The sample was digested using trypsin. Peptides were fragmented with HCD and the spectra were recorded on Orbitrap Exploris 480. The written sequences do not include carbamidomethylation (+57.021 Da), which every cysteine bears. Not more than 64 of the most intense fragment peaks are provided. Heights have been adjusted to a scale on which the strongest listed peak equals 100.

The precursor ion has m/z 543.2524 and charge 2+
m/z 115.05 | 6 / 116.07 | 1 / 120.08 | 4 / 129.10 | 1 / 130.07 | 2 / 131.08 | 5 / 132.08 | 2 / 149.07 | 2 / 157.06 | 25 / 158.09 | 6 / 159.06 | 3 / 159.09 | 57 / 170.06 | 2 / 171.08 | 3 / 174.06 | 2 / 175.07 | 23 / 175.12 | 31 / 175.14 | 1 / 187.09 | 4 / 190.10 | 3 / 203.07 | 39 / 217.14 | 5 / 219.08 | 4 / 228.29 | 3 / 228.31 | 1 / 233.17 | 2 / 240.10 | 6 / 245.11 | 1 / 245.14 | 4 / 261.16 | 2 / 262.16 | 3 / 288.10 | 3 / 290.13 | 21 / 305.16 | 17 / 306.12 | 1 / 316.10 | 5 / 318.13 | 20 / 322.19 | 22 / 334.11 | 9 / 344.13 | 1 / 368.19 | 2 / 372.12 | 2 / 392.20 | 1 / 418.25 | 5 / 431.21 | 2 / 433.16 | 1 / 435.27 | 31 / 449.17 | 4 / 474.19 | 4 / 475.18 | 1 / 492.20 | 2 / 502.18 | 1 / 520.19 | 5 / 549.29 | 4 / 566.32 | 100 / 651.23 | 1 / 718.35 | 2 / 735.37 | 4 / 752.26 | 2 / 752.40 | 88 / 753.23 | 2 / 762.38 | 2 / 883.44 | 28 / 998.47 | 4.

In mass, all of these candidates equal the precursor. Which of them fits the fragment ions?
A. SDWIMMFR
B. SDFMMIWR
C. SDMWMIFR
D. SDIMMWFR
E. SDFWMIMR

Best fit: C
Series b and y, matched ions: 5 for A, 4 for B, 11 for C, 5 for D and 4 for E.

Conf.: 99%
Matched peaks:
* 566.32 = y4
* 752.40 = y5
* 159.09 = W immonium
* 203.07 = b2
* 175.12 = y1
* 435.27 = y3
* 883.44 = y6
* 175.07 = a2
* 322.19 = y2
* 290.13 = internal-MW-28
* 318.13 = internal-MW
* 305.16 = y2-17
* 334.11 = b3
* 158.09 = y1-17
* 520.19 = b4
* 316.10 = b3-18
* 418.25 = y3-17
* 998.47 = y7
* 449.17 = internal-MWM
* 120.08 = F immonium
* 735.37 = y5-17
* 549.29 = y4-17
* 261.16 = internal-IF
* 368.19 = y5-17(2+)
* 431.21 = internal-WMI
* 233.17 = internal-IF-28
* 492.20 = a4
* 433.16 = internal-DMW
* 306.12 = a3
* 651.23 = b5
* 502.18 = b4-18
* 392.20 = internal-MIF